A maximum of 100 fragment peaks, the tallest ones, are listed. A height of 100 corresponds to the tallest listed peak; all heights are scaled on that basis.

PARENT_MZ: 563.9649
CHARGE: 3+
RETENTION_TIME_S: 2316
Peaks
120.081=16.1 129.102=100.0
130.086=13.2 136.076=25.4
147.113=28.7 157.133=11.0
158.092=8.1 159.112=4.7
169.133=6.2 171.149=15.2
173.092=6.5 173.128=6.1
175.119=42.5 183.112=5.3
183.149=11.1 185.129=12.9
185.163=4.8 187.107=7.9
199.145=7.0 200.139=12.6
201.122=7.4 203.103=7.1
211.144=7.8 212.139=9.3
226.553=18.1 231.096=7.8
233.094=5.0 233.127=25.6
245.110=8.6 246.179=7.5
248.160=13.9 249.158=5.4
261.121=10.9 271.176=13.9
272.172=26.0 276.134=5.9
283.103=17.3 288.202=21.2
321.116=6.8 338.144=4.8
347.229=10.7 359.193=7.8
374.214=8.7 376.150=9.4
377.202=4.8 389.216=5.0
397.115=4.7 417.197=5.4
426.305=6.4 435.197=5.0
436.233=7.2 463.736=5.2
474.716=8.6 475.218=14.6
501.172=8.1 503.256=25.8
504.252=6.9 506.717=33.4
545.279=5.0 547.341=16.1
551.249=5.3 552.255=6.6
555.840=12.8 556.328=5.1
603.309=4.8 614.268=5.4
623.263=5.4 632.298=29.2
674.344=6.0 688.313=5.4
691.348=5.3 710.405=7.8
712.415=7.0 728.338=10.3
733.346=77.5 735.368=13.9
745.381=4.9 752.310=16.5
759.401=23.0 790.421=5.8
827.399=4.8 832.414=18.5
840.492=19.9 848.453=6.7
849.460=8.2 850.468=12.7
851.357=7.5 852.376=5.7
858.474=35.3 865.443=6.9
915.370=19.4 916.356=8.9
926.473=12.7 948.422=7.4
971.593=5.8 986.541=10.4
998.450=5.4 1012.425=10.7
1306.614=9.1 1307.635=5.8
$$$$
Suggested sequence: IAAKPYDVVTEEQAR
How sure: 99%
Calculated mass: 1688.8733 Da; Backbone bonds with an ion: 9 of 14; Source protein: DUF1015 domain-containing protein (Ferpe_0324, H9UAC2); Order not fixed by the main ion series: I1-A2, A3-K4, P5-D7, Q13-A14
Fragment ions: 175.119 is y1; 374.214 is y3; 503.256 is y4; 632.298 is y5; 733.346 is y6; 832.414 is y7; 1306.614 is y11; 185.129 is b2; 759.401 is b7; 858.474 is b8; 158.092 is y1-NH3; 157.133 is a2; 271.176 is int. AAK; 376.150 is int. PYD; 389.216 is int. KPY; 475.218 is int. PYDV; 136.076 is imm(Y)

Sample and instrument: The sample was prepared from Fervidobacterium pennivorans DSM 9078. Protease: trypsin. Note that the instrument was Orbitrap Exploris 480.